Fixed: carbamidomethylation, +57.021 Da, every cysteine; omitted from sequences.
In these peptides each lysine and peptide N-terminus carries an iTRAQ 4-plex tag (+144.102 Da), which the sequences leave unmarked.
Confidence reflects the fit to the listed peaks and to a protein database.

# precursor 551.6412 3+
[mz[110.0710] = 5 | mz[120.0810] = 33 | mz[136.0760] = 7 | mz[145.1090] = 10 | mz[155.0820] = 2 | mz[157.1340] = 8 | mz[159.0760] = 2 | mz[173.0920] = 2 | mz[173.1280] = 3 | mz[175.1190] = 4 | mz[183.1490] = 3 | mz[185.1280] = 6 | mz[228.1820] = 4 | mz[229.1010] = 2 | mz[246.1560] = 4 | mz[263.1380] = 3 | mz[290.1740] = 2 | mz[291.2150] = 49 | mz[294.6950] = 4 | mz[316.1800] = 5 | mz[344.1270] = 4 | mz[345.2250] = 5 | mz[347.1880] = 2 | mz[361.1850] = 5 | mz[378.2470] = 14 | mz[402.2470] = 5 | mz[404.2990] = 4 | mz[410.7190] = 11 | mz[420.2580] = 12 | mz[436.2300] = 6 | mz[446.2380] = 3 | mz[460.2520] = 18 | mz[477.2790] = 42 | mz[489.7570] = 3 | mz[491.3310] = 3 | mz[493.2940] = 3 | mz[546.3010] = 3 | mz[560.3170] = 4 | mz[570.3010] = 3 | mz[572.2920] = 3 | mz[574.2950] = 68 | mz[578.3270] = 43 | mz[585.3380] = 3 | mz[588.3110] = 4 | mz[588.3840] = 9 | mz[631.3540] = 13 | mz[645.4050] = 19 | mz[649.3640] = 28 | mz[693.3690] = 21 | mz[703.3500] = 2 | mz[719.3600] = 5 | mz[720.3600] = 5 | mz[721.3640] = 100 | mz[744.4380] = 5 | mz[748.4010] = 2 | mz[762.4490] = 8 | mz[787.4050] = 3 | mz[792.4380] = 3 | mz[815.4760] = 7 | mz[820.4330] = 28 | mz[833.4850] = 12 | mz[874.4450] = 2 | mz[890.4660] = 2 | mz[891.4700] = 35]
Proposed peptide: TVDNFVALATGEK
Confidence: 99%
Alternatives: nothing close
Mods: only the fixed ones; Molecular formula: C68[13C]6H121N17[15N]2O23; Calculated monoisotopic mass: 1651.9025 Da; Error: -0.4 ppm; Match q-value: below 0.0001; Protein match: Peptidyl-prolyl cis-trans isomerase B (Ppib, P24369); Residues: 72-84; Species: Mus musculus; Measured neutral mass: 1651.902 Da; Stretches of unproven order: none
Fragment annotation:
[mz[110.0710] = 5 = unknown | mz[120.0810] = 33 = Imm-F | mz[136.0760] = 7 = unknown | mz[145.1090] = 10 = intact tag | mz[155.0820] = 2 = internal AT-H2O | mz[157.1340] = 8 = internal AL-CO | mz[159.0760] = 2 = internal TG | mz[173.0920] = 2 = internal AT | mz[173.1280] = 3 = unknown | mz[175.1190] = 4 = unknown | mz[183.1490] = 3 = unknown | mz[185.1280] = 6 = internal AL | mz[228.1820] = 4 = unknown | mz[229.1010] = 2 = unknown | mz[246.1560] = 4 = b1 | mz[263.1380] = 3 = unknown | mz[290.1740] = 2 = unknown | mz[291.2150] = 49 = y1 | mz[294.6950] = 4 = unknown | mz[316.1800] = 5 = y5-H2O^2 | mz[344.1270] = 4 = unknown | mz[345.2250] = 5 = b2 | mz[347.1880] = 2 = unknown | mz[361.1850] = 5 = internal NFV | mz[378.2470] = 14 = unknown | mz[402.2470] = 5 = y2-H2O | mz[404.2990] = 4 = unknown | mz[410.7190] = 11 = unknown | mz[420.2580] = 12 = y2 | mz[436.2300] = 6 = unknown | mz[446.2380] = 3 = unknown | mz[460.2520] = 18 = b3 | mz[477.2790] = 42 = y3 | mz[489.7570] = 3 = unknown | mz[491.3310] = 3 = unknown | mz[493.2940] = 3 = unknown | mz[546.3010] = 3 = a4 | mz[560.3170] = 4 = y4-H2O | mz[570.3010] = 3 = unknown | mz[572.2920] = 3 = unknown | mz[574.2950] = 68 = b4 | mz[578.3270] = 43 = y4 | mz[585.3380] = 3 = unknown | mz[588.3110] = 4 = unknown | mz[588.3840] = 9 = unknown | mz[631.3540] = 13 = y5-H2O | mz[645.4050] = 19 = unknown | mz[649.3640] = 28 = y5 | mz[693.3690] = 21 = a5 | mz[703.3500] = 2 = b5-H2O | mz[719.3600] = 5 = unknown | mz[720.3600] = 5 = unknown | mz[721.3640] = 100 = b5 | mz[744.4380] = 5 = y6-H2O | mz[748.4010] = 2 = unknown | mz[762.4490] = 8 = y6 | mz[787.4050] = 3 = unknown | mz[792.4380] = 3 = a6 | mz[815.4760] = 7 = y7-H2O | mz[820.4330] = 28 = b6 | mz[833.4850] = 12 = y7 | mz[874.4450] = 2 = b7-NH3 | mz[890.4660] = 2 = unknown | mz[891.4700] = 35 = b7]

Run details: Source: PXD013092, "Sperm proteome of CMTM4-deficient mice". The sample was prepared from Mus musculus. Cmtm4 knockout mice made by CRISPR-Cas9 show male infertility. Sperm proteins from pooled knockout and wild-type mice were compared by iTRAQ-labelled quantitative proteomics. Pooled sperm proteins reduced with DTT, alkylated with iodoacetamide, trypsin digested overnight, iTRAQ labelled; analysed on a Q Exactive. The peptides result from digestion with trypsin. The peptides were measured on Q Exactive.